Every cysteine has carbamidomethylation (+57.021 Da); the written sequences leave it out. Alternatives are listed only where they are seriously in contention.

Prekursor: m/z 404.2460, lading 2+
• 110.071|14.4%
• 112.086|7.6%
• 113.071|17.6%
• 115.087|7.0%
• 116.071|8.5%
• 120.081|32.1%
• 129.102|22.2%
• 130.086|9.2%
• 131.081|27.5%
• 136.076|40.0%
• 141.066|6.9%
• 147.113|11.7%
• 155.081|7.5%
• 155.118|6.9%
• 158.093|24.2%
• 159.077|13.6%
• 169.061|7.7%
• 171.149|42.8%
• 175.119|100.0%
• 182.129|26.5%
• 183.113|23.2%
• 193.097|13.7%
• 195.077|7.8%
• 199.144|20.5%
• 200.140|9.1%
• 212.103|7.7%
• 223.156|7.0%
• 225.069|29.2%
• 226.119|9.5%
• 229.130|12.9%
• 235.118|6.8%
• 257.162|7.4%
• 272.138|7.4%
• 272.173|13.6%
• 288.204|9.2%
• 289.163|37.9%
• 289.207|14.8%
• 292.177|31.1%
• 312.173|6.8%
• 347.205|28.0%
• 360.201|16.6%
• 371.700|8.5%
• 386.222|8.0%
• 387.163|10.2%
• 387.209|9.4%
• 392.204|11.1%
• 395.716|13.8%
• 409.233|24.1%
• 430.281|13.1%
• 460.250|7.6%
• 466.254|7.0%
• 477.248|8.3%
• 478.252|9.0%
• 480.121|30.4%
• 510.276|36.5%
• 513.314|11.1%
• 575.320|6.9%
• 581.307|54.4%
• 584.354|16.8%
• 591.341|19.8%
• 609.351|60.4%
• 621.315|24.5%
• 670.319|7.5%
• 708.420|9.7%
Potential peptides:
  VVVTPHR: almost certain, 99%
Formula: C36H62N12O9; Calculated monoisotopic mass: 806.4763 Da; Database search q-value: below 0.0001; Protein: 8-amino-7-oxononanoate synthase 1 (bioF1, P9WQ87); Location: 148-154; Order taken from the database: none
Fragment matches:
ion	m/z
imm(H)	110.071
imm(R-17)	112.086
y1-17	158.093
a2	171.149
y1	175.119
b2	199.144
y2	312.173
y3-17	392.204
y3	409.233
y4	510.276
y5-18	591.341
y5	609.351
y6	708.420

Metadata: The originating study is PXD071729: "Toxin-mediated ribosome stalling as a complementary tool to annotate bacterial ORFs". This sample is of Mycobacterium tuberculosis H37Rv origin. Proteins were cut into peptides with trypsin. Which instrument? Orbitrap Eclipse.